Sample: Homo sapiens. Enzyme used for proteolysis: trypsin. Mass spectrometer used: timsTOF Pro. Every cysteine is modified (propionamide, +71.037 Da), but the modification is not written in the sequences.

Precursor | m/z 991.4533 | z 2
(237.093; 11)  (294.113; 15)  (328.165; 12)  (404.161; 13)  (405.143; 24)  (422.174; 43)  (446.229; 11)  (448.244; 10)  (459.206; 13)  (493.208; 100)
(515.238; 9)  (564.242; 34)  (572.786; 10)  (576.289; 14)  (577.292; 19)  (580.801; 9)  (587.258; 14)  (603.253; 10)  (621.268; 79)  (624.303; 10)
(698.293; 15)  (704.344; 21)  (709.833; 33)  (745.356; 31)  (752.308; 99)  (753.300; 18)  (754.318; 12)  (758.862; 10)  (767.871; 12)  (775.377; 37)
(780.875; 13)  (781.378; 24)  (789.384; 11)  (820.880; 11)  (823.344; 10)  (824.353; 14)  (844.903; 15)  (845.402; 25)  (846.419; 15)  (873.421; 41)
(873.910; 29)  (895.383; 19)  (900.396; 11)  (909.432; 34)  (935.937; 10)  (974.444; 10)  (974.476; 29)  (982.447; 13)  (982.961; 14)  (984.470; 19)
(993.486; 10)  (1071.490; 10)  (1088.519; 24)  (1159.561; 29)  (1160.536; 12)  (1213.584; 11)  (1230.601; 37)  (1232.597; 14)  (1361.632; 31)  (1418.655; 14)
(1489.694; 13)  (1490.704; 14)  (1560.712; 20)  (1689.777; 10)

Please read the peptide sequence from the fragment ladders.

Precursor neutral mass is 1980.892 Da (m/z 991.4533, charge state 2+).

The y series is read from the C-terminus and starts from water plus a proton (19.018):
y2 237.093: +218.075 = maybe A + M(+15.99), or M + S; order not shown
y3 294.113: +57.020 = G
y4 422.174: +128.061 = Q
y5 493.208: +71.034 = A
y6 564.242: +71.034 = A
y7 621.268: +57.026 = G
y8 752.308: +131.040 = M
y9 823.344: +71.036 = A
Remaining mass between the last y ion and MH+: 1158.56 = a stretch that the mass alone does not identify

Series: b; read from: N-terminus; start: a proton (1.007):
b(n) 576.289: +575.282 = a stretch that the mass alone does not identify
b(n) 704.344: +128.055 = Q
b(n) 775.377: +71.033 = A
b(n) 846.419: +71.042 = A
b(n) 974.476: +128.057 = Q
b(n) 1088.519: +114.043 = N
b(n) 1159.561: +71.042 = A
b(n) 1230.601: +71.040 = A
b(n) 1361.632: +131.031 = M
b(n) 1418.655: +57.023 = G
b(n) 1489.694: +71.039 = A
b(n) 1560.712: +71.018 = A

Partial sequence: (575.282 Da)QAAQNAAMGAAQG(218.075 Da).

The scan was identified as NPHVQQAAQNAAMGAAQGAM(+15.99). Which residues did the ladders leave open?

- NPHVQ: calculated 575.282, observed 575.282
- AM(+15.99): calculated 218.073, observed 218.075
Its calculated mass is 1980.889 Da, and the precursor gives 1980.892.

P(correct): 99%
Annotation:
* 237.093 = y2
* 294.113 = y3
* 328.165 = internal QQA
* 404.161 = y4-H2O
* 405.143 = y4-NH3
* 422.174 = y4
* 493.208 = y5
* 564.242 = y6
* 576.289 = b5
* 621.268 = y7
* 704.344 = b6
* 709.833 = b14²⁺
* 745.356 = b15²⁺
* 752.308 = y8
* 775.377 = b7
* 780.875 = b16²⁺
* 823.344 = y9
* 844.903 = b17²⁺
* 845.402 = b17²⁺ isotope
* 846.419 = b8
* 873.421 = b18²⁺
* 974.476 = b9
* 982.447 = prec-H2O²⁺
* 1071.490 = b10-NH3
* 1088.519 = b10
* 1159.561 = b11
* 1213.584 = b12-NH3
* 1230.601 = b12
* 1361.632 = b13
* 1418.655 = b14
* 1489.694 = b15
* 1490.704 = b15 isotope
* 1560.712 = b16